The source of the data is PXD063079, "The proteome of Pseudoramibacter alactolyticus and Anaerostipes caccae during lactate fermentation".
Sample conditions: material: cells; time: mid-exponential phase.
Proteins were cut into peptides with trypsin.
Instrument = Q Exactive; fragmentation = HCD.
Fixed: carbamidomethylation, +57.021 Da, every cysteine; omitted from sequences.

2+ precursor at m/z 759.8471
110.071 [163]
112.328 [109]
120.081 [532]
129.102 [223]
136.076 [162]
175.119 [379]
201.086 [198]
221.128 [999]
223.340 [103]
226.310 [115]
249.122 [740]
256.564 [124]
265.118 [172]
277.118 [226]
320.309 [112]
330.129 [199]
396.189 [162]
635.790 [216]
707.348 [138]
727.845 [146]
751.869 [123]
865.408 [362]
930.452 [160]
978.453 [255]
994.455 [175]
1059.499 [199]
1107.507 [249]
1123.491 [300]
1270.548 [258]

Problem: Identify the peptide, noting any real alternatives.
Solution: TFFEEGTEM[Oxidation]QKR [99%]

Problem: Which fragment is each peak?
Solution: 175.119 y1+; 707.348 y5+; 865.408 y7+; 994.455 y8+; 1123.491 y9+; 1270.548 y10+; 635.790 y10++; 249.122 b2+; 396.189 b3+; 930.452 y8-CH4SO+; 1059.499 y9-CH4SO+; 221.128 a2+; 727.845 precursor-CH4SO++; 277.118 internal FE; 120.081 F immonium

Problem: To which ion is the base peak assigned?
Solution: The ion a2+ gives the peak at m/z 221.128; it corresponds to the first 2 residues (TF), charge 1+, minus CO.

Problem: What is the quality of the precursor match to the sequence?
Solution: Since the calculated m/z is 759.8483, the error works out to -1.6 ppm.

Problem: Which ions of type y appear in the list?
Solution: y1, y5, y7, y8, y9 and y10.